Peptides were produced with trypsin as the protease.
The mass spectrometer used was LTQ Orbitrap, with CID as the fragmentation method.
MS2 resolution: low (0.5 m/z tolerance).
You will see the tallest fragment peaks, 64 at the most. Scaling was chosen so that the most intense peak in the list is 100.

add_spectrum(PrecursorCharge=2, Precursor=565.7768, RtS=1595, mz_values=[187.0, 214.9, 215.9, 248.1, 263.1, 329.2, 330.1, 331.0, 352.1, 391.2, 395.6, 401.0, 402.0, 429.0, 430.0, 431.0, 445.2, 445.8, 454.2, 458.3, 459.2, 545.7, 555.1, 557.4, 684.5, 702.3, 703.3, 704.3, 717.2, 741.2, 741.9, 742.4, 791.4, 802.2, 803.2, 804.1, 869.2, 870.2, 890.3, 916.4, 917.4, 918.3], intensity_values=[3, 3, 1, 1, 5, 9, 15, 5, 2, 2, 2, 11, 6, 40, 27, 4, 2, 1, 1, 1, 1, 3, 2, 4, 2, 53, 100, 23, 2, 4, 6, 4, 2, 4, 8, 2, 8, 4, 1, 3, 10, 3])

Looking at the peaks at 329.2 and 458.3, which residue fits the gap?
The gap equals 129.1 and corresponds to glutamate (E), which has a residue mass of 129.0.

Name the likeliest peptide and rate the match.
- DVDVPFEPGR [near certain, 98%]

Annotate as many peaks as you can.
187.0 [a2], 329.2 [y3], 330.1 [b3], 401.0 [y7 2+ or a4], 429.0 [b4], 458.3 [y4], 702.3 [y6], 802.2 [b7], 916.4 [y8]

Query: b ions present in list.
b3, b4 and b7.